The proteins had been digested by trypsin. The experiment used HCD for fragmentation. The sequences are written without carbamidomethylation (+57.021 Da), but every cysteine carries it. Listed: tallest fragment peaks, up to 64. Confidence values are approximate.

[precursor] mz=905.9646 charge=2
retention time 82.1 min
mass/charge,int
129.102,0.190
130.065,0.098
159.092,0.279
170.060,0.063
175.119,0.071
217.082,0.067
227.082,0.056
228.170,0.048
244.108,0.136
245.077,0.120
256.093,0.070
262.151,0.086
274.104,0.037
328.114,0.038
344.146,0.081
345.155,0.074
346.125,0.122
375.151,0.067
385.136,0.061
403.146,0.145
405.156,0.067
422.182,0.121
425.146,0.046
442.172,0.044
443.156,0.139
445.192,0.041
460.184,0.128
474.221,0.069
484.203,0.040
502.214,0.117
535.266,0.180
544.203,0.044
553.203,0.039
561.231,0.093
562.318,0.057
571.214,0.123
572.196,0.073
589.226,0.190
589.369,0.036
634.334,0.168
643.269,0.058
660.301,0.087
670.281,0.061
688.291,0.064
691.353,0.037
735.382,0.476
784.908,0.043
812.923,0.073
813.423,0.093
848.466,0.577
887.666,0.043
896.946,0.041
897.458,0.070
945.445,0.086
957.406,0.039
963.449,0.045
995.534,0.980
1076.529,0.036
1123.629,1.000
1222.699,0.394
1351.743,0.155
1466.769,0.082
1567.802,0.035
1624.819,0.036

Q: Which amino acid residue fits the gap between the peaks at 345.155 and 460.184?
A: Spacing 115.029 -> aspartate (D), residue mass 115.027.

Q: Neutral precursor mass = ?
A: From (m/z − 1.00728) × 2 we get 1809.915 Da.

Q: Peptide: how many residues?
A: Residue count: 15.

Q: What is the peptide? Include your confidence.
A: WGTDEVKFLTVLCSR - near certain

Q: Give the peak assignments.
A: 159.092 [imm(W)]; 175.119 [y1]; 217.082 [TD internal]; 228.170 [VK internal]; 244.108 [b2]; 245.077 [DE internal]; 256.093 [GTD-H2O internal]; 262.151 [y2]; 274.104 [GTD internal]; 328.114 [TDE-H2O internal]; 344.146 [DEV internal]; 345.155 [b3]; 346.125 [TDE internal]; 403.146 [GTDE internal]; 405.156 [y3-NH3]; 422.182 [y3]; 442.172 [b4-H2O]; 445.192 [TDEV internal]; 460.184 [b4]; 535.266 [y4]; 561.231 [a5]; 562.318 [y9^2+]; 571.214 [b5-H2O]; 589.226 [b5]; 634.334 [y5]; 660.301 [a6]; 670.281 [b6-H2O]; 688.291 [b6]; 735.382 [y6]; 812.923 [y14^2+]; 813.423 [y14^2+ M+1]; 848.466 [y7]; 945.445 [b8-H2O]; 963.449 [b8]; 995.534 [y8]; 1123.629 [y9]; 1222.699 [y10]; 1351.743 [y11]; 1466.769 [y12]; 1567.802 [y13]

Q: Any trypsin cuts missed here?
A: After K7; 1 in total.

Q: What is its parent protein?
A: Annexin A4 (ANXA4, P09525), residues 186 to 200.

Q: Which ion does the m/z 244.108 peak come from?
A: m/z 244.108 is due to b2, that is, the first 2 residues (WG), charge 1+.